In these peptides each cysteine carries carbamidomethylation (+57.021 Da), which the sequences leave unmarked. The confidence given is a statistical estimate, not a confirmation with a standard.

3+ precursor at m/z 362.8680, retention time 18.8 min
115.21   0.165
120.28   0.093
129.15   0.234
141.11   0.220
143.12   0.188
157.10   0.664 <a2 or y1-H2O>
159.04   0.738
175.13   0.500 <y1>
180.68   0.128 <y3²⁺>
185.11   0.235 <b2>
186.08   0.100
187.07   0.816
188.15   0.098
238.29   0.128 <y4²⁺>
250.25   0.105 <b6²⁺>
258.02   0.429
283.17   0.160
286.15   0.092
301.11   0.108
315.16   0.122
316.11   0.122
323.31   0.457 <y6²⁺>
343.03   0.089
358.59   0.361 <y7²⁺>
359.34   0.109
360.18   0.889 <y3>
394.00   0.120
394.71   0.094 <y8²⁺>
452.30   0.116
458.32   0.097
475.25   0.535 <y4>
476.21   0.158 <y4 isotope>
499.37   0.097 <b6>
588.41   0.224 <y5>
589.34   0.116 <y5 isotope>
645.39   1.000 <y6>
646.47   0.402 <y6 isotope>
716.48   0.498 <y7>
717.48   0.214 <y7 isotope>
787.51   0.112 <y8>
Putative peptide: LADAAGLDGKR, high
Elemental formula: C45H79N15O16 | Monoisotopic mass: 1085.5829 Da | Explained intensity: 62% | Neutral mass: 1085.582 Da | Order not shown by the fragments: L1-A2, G9-K10

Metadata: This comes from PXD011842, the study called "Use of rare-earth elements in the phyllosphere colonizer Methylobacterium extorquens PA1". Sampled organism(s): Methylorubrum extorquens PA1. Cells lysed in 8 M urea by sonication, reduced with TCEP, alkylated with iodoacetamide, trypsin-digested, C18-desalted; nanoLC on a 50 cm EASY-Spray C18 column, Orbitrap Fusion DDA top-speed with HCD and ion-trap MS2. Sample details: strain: PA1; material: bacterial cells; setting: in planta (Arabidopsis thaliana phyllosphere). Digestion was done with trypsin. For these measurements the instrument was Orbitrap Fusion and fragmentation was done by HCD. Low-resolution MS/MS; allow 0.5 m/z on fragment masses.